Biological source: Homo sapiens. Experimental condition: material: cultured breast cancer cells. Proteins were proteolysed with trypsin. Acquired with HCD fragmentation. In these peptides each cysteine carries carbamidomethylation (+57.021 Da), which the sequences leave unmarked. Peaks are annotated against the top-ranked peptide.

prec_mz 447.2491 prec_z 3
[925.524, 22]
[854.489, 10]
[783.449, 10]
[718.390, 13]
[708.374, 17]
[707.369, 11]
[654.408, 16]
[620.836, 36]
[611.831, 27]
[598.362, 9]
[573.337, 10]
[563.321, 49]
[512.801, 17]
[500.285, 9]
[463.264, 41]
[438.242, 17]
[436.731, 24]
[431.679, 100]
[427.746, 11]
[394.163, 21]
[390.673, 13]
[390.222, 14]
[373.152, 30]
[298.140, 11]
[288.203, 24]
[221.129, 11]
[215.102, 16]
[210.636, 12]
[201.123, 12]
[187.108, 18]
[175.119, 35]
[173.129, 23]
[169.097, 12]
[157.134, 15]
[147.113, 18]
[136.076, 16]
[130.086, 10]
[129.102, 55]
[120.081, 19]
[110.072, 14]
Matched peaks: {"147.113": "y1 +K", "654.408": "y5", "783.449": "y6 +E", "854.489": "y7 +A", "427.746": "y7++", "925.524": "y8 +A", "463.264": "y8++", "512.801": "y9++ +V", "563.321": "y10++ +T", "620.836": "y11++ +D", "215.102": "b2 +VD", "129.102": "y1-H2O", "130.086": "y1-NH3", "611.831": "y11-H2O++", "298.140": "b3-H2O", "187.108": "a2", "110.072": "H immonium"}
Call: VDTVAAEHLTRK (confident, 99%)
Mods: none | Formula: C57H98N18O19 | Intensity explained: 45% | Bonds covered: 8 of 11 | Species: Homo sapiens | Order not shown by the fragments: H8-R11